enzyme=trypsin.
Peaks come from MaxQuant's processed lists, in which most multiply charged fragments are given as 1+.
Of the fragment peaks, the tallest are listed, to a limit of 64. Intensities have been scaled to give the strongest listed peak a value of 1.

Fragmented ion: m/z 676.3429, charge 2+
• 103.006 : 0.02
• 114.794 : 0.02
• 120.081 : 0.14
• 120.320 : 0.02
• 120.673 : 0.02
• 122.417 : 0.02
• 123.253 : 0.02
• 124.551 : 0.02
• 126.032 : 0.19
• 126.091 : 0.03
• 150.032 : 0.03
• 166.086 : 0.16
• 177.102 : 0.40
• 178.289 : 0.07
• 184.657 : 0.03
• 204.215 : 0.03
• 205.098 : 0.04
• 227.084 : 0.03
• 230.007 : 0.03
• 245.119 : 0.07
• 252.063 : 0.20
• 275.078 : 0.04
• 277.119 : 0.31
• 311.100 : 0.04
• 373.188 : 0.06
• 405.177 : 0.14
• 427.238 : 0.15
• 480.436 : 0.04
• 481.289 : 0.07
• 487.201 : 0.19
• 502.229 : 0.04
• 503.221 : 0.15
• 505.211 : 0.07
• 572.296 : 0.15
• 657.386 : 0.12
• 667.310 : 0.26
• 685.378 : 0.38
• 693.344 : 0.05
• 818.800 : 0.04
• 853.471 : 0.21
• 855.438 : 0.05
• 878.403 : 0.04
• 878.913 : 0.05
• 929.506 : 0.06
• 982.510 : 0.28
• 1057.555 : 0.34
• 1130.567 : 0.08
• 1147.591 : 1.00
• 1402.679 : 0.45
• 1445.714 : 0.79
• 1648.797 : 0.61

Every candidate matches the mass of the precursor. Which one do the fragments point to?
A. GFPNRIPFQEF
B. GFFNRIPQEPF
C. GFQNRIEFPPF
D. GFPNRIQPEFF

Answer: A, GFPNRIPFQEF.

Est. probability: 99%
Peak annotations: {"120.081": "F immonium", "166.086": "y1", "177.102": "a2", "205.098": "b2", "277.119": "y2-H2O", "373.188": "internal PFQ", "405.177": "y3-H2O", "481.289": "internal PNRI", "502.229": "internal PFQE", "572.296": "b5", "657.386": "a6", "667.310": "y5", "685.378": "b6", "929.506": "b8", "1057.555": "b9", "1130.567": "y9-NH3", "1147.591": "y9"}